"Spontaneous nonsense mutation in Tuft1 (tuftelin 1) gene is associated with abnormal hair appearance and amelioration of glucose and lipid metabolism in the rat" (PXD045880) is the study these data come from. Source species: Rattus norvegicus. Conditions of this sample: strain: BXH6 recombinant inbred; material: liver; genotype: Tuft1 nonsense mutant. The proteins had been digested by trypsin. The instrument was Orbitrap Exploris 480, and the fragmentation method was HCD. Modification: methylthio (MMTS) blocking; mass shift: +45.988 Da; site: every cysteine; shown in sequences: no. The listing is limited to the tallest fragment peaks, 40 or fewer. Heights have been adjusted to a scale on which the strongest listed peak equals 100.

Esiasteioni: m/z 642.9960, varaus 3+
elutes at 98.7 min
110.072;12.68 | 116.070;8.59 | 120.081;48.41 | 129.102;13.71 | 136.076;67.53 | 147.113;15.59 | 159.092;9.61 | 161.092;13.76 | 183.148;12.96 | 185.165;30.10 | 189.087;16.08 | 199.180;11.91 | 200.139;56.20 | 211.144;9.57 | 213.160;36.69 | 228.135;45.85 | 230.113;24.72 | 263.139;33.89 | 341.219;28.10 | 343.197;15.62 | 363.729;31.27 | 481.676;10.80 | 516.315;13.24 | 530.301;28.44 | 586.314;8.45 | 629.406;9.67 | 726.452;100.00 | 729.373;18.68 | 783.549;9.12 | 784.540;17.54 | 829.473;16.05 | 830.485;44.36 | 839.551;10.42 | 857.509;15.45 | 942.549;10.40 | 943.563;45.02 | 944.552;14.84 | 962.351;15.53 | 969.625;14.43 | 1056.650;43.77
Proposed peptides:
1) STCTINYSTALPLAQGIK (prob. 90%)
PTMs: only the fixed ones
Error: +3.7 ppm
Intensity explained: 27%
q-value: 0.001
Protein match: Alpha-aminoadipic semialdehyde dehydrogenase (Aldh7a1, Q64057)
Order taken from the database: S1-T2, C3-L11, P12-L13, A14-I17
Fragment assignments: 129.102 -> y1-H2O, 136.076 -> immonium Y, 147.113 -> y1, 161.092 -> a2, 189.087 -> b2, 363.729 -> y7²⁺, 516.315 -> y5, 726.452 -> y7